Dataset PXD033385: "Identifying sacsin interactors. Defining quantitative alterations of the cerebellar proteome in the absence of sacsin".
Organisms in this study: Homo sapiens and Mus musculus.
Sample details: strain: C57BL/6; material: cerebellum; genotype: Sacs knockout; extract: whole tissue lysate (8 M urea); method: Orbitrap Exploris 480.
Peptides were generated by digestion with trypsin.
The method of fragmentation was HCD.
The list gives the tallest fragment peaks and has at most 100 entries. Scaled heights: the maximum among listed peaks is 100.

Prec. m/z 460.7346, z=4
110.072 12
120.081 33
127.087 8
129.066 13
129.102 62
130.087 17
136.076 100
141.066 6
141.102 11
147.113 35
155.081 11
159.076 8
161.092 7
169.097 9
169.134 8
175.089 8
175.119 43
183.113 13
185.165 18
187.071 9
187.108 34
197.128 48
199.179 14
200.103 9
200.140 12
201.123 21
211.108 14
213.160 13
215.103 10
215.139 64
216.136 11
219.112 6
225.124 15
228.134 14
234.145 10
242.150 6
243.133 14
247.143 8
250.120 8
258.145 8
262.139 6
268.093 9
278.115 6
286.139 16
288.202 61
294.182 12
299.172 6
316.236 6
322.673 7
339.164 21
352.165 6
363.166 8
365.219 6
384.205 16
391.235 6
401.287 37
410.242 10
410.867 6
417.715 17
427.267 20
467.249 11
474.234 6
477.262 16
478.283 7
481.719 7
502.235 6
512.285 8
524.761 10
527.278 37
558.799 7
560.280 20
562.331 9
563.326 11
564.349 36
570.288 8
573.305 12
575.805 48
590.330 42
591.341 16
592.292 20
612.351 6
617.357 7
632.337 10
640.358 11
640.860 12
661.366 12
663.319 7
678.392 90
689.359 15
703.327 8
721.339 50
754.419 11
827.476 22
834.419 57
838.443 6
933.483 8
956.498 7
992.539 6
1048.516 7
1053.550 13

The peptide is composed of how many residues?
Number of residues: 16.

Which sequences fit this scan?
KVAQYMADVLEDSKDK
Match confidence: 98%

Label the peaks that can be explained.
y1+ = 147.113, y2+ = 262.139, y4+ = 477.262, y5+ = 592.292, y6+ = 721.339, y7+ = 834.419, y7++ = 417.715, y8+ = 933.483, y8++ = 467.249, y9+ = 1048.516, y9++ = 524.761, y10++ = 560.280, b4+ = 427.267, b5+ = 590.330, y1-H2O+ = 129.102, y1-NH3+ = 130.087, y3-NH3++ = 187.108, y6-H2O+ = 703.327, y6-H2O++ = 352.165, b3-H2O++ = 141.102, b4-NH3+ = 410.242, b5-NH3+ = 573.305, a5+ = 562.331, int. ADV = 286.139, int. VAQ = 299.172, int. AQY = 363.166, immonium Y = 136.076

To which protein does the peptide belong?
V-type proton ATPase subunit C 1 (ATP6V1C1, P21283, Homo sapiens), residues 71 to 86; the same sequence is also encoded elsewhere (other genes: 1).